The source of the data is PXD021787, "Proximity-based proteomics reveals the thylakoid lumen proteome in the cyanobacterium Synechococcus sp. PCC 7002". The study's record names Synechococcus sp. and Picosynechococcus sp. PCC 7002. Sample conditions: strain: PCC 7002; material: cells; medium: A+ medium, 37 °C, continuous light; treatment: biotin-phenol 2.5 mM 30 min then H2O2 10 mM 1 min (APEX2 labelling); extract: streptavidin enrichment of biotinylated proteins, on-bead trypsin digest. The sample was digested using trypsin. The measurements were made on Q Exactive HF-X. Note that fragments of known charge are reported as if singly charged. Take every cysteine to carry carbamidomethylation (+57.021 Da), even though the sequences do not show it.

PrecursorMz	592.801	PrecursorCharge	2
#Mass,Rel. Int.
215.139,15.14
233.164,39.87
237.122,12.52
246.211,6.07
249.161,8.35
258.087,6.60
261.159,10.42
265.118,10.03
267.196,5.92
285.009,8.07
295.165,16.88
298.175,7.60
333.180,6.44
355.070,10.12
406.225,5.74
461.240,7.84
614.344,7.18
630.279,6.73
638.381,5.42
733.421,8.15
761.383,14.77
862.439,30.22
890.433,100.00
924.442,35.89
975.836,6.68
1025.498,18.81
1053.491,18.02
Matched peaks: 295.165 y2 +YI, 924.442 y7, 261.159 b2 +FI, 761.383 b6, 890.433 b7 +E, 1053.491 b8 +Y, 614.344 b5-H2O, 233.164 a2, 862.439 a7, 1025.498 a8, 215.139 internal IT
Candidate peptides:
  FITRNEEYI (almost certain)
Modifications: none
Molecular formula: C54H81N13O17
Monoisotopic mass: 1183.5873 Da
Explained intensity: 72%
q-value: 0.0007
Measured neutral mass: 1183.587 Da
Order not fixed by the main ion series: F1-I2, T3-E6